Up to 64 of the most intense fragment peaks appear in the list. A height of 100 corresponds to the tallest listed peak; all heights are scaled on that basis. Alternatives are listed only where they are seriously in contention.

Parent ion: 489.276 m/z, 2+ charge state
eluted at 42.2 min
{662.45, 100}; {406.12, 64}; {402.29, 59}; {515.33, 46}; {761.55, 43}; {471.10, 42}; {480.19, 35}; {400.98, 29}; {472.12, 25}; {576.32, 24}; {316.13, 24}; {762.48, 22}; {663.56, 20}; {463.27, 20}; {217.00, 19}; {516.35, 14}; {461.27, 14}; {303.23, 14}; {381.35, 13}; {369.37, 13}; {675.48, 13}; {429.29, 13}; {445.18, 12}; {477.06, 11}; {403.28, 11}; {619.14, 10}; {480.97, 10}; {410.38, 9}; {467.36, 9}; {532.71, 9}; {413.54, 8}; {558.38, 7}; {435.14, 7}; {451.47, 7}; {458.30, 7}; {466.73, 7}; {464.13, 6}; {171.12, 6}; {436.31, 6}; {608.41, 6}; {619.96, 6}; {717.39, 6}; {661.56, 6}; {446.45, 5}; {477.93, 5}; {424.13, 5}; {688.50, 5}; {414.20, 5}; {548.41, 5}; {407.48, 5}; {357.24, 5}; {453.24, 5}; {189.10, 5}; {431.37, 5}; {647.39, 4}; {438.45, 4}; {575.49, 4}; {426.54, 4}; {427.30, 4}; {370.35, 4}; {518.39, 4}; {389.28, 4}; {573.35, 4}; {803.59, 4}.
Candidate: TDVFIVNR[+14.0157]
Match probability: 90%
Runners-up: none close
Modified residues: methylation on R8
Theoretical neutral mass: 976.5342 Da
Cleavages seen: 5 of 7
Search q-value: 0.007
Protein: Large ribosomal subunit protein uL2 (rplB, A0A4Q0T0T4)
Observed mass: 976.537 Da
Residues whose order the peaks leave open: T1-D2, N7-R8
Fragment ions: 171.12 = y1-H2O, 217.00 = b2, 303.23 = y2, 316.13 = b3, 381.35 = y6(2+), 402.29 = y3, 403.28 = y3 M+1, 445.18 = b4-H2O, 463.27 = b4, 464.13 = b4 M+1, 480.19 = precursor-H2O(2+), 515.33 = y4, 516.35 = y4 M+1, 558.38 = b5-H2O, 576.32 = b5, 647.39 = a6, 662.45 = y5, 663.56 = y5 M+1, 675.48 = b6, 761.55 = y6, 762.48 = y6 M+1

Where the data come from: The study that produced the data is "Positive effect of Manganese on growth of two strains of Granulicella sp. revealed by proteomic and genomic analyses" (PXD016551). In terms of species, the sample is from Granulicella sp. Recorded for this sample: strain: WH15; genome: CP042596; material: cells (cytosolic protein extract); time: day 4 of growth; medium: PSYL5 medium. Proteolytic enzyme: trypsin. These are CID spectra acquired on LTQ Orbitrap Velos. Fragment masses are of low resolution, good to about 0.5 m/z.